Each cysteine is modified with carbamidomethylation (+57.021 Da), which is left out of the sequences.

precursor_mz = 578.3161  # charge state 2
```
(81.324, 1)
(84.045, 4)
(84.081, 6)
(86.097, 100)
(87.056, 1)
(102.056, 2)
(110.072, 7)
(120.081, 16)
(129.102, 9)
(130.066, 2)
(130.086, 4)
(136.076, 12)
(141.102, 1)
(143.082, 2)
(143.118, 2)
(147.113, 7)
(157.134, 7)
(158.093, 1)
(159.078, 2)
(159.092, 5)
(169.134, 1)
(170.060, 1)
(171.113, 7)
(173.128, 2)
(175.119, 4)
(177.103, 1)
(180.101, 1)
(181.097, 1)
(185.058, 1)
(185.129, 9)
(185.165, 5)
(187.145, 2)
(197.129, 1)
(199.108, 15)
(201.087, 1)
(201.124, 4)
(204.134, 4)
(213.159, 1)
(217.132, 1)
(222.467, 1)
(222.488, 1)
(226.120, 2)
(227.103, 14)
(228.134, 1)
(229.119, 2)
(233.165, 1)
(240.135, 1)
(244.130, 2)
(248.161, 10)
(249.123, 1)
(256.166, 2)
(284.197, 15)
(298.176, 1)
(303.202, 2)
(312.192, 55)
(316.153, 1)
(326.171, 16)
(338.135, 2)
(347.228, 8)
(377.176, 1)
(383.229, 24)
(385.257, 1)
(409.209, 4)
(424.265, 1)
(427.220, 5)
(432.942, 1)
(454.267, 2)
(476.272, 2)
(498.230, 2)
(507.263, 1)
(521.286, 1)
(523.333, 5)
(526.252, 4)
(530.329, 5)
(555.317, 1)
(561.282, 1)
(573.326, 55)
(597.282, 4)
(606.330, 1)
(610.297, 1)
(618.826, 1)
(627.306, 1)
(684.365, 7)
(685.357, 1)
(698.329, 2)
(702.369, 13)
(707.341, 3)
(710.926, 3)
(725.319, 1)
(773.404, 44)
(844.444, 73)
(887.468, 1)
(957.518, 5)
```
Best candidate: (+27.99)-AVIAAEPEVTK (very likely, 90%)
PTMs: formylation on the N-terminus; Molecular formula: C51H86N12O18; Calculated monoisotopic mass: 1154.6183 Da; Precursor mass error: -0.6 ppm; Organism: Sordaria macrospora; Neutral mass: 1154.618 Da
Annotated peaks:
| m/z | ion |
|---|---|
| 147.113 | y1 |
| 248.161 | y2 |
| 347.228 | y3 |
| 476.272 | y4 |
| 573.326 | y5 |
| 702.369 | y6 |
| 773.404 | y7 |
| 844.444 | y8 |
| 957.518 | y9 |
| 199.108 | b2 |
| 312.192 | b3 |
| 383.229 | b4 |
| 454.267 | b5 |
| 129.102 | y1-H2O |
| 130.086 | y1-NH3 |
| 555.317 | y5-H2O |
| 181.097 | b2-H2O |
| 171.113 | a2 |
| 284.197 | a3 |
| 143.082 | int. AA |
| 157.134 | int. IA-CO |
| 173.128 | int. VT-CO |
| 185.129 | int. IA |
| 185.165 | int. VI-CO |
| 201.087 | int. AE |
| 201.124 | int. VT |
| 213.159 | int. VI |
| 227.103 | int. EP |
| 229.119 | int. EV |
| 256.166 | int. IAA |
| 326.171 | int. PEV |
| 427.220 | int. PEVT |
| 84.045 | Imm-E-H2O |
| 84.081 | Imm-K-NH3 |
| 86.097 | Imm-L/I |
| 102.056 | Imm-E |

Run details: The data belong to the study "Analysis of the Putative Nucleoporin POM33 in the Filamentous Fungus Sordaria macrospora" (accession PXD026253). The sample under study is from Sordaria macrospora. The sample: material: mycelium; medium: biomalt maize medium (BMM), liquid; time: 3 days growth; extract: anti-TagRFP-T pulldown, in-gel tryptic digest. The peptides come from proteins digested with trypsin. Measurements were performed with Q Exactive HF as the instrument. Fragments with a clear isotope pattern were recalculated as singly charged ions.